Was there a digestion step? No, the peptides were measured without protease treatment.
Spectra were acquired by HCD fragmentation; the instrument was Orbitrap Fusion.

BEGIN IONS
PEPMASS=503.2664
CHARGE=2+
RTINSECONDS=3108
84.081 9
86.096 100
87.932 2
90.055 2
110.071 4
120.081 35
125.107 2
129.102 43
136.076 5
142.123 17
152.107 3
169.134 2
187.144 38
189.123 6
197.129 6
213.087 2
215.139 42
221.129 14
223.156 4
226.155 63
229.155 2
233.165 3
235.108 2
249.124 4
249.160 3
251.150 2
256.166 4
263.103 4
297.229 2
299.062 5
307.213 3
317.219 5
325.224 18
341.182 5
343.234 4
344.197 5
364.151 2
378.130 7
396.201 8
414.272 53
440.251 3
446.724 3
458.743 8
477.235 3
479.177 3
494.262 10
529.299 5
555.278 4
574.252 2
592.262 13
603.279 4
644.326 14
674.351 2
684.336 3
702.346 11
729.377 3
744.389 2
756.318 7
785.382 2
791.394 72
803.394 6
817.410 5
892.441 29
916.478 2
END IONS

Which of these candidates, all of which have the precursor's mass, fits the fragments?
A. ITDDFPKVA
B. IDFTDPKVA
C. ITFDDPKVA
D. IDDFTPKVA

Answer: C

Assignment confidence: confident, 99%
Peak identities:
mz,ion
84.08,imm(K-17)
86.10,imm(L/I)
90.06,y1
120.08,imm(F)
187.14,a2
189.12,y2
197.13,b2-18
213.09,internal-DP
215.14,b2
221.13,internal-TF-28
226.16,internal-PK
235.11,internal-FD-28
249.12,internal-TF
263.10,internal-FD
317.22,y3
325.22,internal-PKV
341.18,internal-DPK
344.20,b3-18
364.15,internal-TFD
378.13,internal-FDD
396.20,y7(2+)
414.27,y4
440.25,internal-DPKV
446.72,y8(2+)
458.74,b8(2+)
477.24,b4
479.18,internal-TFDD
494.26,precursor-18(2+)
529.30,y5
574.25,b5-18
592.26,b5
644.33,y6
791.39,y7
817.41,b7
892.44,y8
916.48,b8